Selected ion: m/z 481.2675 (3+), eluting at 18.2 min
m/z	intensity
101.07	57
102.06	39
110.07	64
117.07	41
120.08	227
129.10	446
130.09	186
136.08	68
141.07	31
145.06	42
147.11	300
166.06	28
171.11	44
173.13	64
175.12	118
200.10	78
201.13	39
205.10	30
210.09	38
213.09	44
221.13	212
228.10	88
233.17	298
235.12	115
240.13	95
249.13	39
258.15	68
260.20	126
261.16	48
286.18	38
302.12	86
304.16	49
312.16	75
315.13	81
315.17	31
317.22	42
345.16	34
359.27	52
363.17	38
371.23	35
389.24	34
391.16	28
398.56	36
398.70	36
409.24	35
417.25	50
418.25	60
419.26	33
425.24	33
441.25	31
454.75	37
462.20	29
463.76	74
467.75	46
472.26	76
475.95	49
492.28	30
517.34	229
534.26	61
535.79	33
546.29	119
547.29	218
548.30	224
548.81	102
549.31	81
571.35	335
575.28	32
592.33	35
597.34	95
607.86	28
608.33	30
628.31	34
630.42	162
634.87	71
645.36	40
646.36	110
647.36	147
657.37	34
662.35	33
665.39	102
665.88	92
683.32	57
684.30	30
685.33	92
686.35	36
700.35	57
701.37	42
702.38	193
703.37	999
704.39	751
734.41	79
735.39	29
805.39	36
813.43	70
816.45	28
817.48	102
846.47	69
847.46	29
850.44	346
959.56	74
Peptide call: TFPHLVTDRDLK, probability 99%
Formula: C65H104N18O19
Precursor mass error: +5.6 ppm
Cleavages seen: 7 of 11
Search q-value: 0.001
Protein: 2-iminoacetate synthase (DEACI_0836, A0A8S0WLT5)
Taxon: Acididesulfobacillus acetoxydans
Precursor neutral mass: 1440.781 Da
Ion assignments: {"110.07": "immonium H", "120.08": "immonium F", "129.10": "y1-H2O", "130.09": "y1-NH3", "147.11": "y1", "221.13": "a2", "249.13": "b2", "260.20": "y2", "315.17": "y5-NH3 2+", "398.56": "y10 3+", "548.81": "y9 2+", "597.34": "y10 2+", "646.36": "y5", "846.47": "y7", "959.56": "y8"}
Apparently also in the isolation window: GSLGVELER, 2+, precursor 480.26. Ions: b2 145.06, y1 175.12, b3 258.15, y2 304.16, y3 417.25, y4 546.29, y5 645.36, y6 702.38

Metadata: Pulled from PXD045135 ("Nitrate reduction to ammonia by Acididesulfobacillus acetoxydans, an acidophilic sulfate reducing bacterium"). The origin of the sample is Acididesulfobacillus acetoxydans. Sample conditions: strain: DSM 29876; material: cells; medium: anoxic basal medium with glycerol and yeast extract; time: mid-exponential phase; treatment: nitrate as electron acceptor (20 mM nitrate). Enzymatic digestion was performed using trypsin. Run on Orbitrap Exploris 480, fragmented with HCD.